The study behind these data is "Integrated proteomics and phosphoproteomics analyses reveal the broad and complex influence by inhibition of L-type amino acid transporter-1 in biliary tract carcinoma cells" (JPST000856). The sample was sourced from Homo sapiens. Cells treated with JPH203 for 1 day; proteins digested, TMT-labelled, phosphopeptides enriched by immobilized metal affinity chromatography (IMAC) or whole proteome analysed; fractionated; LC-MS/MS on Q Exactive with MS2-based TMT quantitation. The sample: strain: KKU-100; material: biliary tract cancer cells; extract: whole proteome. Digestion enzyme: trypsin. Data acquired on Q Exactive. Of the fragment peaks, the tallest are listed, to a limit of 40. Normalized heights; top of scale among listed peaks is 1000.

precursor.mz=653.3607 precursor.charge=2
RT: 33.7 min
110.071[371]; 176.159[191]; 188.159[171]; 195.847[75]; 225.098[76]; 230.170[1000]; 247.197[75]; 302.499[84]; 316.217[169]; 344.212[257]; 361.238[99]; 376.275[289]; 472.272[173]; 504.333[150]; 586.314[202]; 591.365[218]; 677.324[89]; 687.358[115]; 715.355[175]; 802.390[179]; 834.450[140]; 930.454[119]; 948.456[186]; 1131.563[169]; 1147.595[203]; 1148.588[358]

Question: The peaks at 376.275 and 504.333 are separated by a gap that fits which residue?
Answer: The peaks are 128.058 apart, matching glutamine (Q) with residue mass 128.059.

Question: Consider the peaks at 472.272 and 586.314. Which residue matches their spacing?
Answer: Subtraction gives 114.042, which matches the residue mass of asparagine (N) (114.043).

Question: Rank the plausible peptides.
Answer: [+229.1629]-NQNESQK[+229.1629]
Estimated confidence: 0.99
Alternatives: none in contention

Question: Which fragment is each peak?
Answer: 230.170 (intact tag), 316.217 (a1), 344.212 (b1), 376.275 (y1), 472.272 (b2), 504.333 (y2), 586.314 (b3), 591.365 (y3), 687.358 (a4), 715.355 (b4), 802.390 (b5), 834.450 (y5), 930.454 (b6)

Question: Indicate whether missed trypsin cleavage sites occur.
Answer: Missed sites: 0.